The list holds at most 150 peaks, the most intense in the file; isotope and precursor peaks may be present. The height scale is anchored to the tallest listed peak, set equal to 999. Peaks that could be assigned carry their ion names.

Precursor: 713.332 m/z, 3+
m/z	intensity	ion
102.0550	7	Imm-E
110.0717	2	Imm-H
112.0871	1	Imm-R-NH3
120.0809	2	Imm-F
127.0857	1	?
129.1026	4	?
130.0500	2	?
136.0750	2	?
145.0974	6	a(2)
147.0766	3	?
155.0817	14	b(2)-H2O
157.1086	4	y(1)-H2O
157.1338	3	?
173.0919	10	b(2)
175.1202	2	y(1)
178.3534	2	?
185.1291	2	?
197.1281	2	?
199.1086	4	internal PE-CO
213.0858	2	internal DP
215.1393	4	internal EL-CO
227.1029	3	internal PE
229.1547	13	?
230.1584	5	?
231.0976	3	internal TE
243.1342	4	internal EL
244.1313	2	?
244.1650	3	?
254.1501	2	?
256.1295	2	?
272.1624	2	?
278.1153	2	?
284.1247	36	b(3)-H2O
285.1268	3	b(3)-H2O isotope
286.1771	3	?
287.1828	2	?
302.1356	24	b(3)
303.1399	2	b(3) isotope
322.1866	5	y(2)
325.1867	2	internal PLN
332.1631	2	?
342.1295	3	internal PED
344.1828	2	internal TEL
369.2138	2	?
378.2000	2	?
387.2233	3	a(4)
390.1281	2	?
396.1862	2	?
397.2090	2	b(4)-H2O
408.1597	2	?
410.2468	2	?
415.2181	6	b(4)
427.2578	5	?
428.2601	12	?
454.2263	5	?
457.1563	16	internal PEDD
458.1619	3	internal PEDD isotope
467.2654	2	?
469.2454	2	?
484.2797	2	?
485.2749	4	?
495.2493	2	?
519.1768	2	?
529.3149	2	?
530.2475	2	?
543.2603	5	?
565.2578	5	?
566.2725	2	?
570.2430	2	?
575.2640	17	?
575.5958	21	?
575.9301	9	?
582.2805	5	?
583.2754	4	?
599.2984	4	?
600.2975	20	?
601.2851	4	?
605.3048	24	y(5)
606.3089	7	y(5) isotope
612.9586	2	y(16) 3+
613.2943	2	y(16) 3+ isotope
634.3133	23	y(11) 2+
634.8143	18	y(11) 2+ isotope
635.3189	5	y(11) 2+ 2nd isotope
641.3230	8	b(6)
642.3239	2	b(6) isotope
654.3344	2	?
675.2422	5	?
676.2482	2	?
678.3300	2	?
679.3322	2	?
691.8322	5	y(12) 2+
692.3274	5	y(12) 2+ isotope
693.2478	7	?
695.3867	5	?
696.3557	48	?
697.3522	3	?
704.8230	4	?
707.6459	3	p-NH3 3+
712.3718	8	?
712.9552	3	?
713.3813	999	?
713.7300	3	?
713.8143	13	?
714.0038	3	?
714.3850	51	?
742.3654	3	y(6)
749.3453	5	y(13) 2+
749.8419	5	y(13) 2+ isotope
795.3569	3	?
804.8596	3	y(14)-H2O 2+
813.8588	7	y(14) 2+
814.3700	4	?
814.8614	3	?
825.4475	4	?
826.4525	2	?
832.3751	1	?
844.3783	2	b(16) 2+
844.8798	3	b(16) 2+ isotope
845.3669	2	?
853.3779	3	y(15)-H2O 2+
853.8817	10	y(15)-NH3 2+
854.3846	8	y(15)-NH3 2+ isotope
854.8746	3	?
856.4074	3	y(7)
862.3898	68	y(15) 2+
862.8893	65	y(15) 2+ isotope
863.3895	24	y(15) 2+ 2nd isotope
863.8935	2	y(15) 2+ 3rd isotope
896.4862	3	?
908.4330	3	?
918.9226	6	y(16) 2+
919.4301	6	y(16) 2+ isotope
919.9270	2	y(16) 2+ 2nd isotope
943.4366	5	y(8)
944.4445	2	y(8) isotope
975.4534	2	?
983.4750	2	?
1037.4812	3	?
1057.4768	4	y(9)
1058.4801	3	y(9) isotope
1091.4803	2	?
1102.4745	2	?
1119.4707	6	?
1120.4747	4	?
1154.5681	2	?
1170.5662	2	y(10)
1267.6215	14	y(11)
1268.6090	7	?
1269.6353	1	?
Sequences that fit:
* ATELPEDDPLNSNHPGEFR, near certain
Modifications: none | Chemical formula: C91H136N26O34 | Cleavages seen: 16 of 18 | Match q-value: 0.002 | Neutral mass: 2136.974 Da | Cleavage: one end was not made by the enzyme | Order not fixed by the main ion series: A1-T2, P15-G16

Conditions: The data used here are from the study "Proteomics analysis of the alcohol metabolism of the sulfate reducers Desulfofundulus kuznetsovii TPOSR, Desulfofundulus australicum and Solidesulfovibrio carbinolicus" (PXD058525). Enzyme used for proteolysis: trypsin. Instrument: Orbitrap Exploris 480, HCD.